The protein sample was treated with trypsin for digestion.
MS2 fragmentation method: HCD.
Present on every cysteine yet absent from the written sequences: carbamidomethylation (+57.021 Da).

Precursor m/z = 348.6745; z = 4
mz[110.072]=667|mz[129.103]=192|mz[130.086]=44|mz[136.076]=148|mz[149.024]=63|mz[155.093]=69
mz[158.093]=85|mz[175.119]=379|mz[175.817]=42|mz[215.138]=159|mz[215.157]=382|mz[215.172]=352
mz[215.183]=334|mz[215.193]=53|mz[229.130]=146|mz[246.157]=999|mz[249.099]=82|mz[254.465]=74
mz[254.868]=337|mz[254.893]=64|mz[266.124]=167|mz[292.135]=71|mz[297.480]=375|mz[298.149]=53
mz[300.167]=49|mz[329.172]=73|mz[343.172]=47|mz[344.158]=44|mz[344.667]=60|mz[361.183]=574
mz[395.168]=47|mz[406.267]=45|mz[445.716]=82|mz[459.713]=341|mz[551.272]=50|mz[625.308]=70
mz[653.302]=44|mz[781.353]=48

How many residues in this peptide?
Number of residues: 11.

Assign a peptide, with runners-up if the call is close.
* HQEHRTEIDAR, 0.99

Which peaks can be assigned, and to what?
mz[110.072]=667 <immonium H>|mz[129.103]=192 <unassigned>|mz[130.086]=44 <unassigned>|mz[136.076]=148 <unassigned>|mz[149.024]=63 <unassigned>|mz[155.093]=69 <unassigned>
mz[158.093]=85 <y1-NH3>|mz[175.119]=379 <y1>|mz[175.817]=42 <unassigned>|mz[215.138]=159 <unassigned>|mz[215.157]=382 <unassigned>|mz[215.172]=352 <unassigned>
mz[215.183]=334 <unassigned>|mz[215.193]=53 <unassigned>|mz[229.130]=146 <y2-NH3>|mz[246.157]=999 <y2>|mz[249.099]=82 <b2-NH3>|mz[254.465]=74 <unassigned>
mz[254.868]=337 <unassigned>|mz[254.893]=64 <unassigned>|mz[266.124]=167 <b2>|mz[292.135]=71 <unassigned>|mz[297.480]=375 <unassigned>|mz[298.149]=53 <unassigned>
mz[300.167]=49 <unassigned>|mz[329.172]=73 <unassigned>|mz[343.172]=47 <y3-H2O>|mz[344.158]=44 <y3-NH3>|mz[344.667]=60 <b5 2+>|mz[361.183]=574 <y3>
mz[395.168]=47 <b3>|mz[406.267]=45 <unassigned>|mz[445.716]=82 <unassigned>|mz[459.713]=341 <b7 2+>|mz[551.272]=50 <int. QEHR>|mz[625.308]=70 <unassigned>
mz[653.302]=44 <unassigned>|mz[781.353]=48 <unassigned>

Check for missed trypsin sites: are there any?
Yes; the enzyme missed 1, after R5.

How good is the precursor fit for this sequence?
The computed m/z is 348.6748; the error is therefore -0.9 ppm.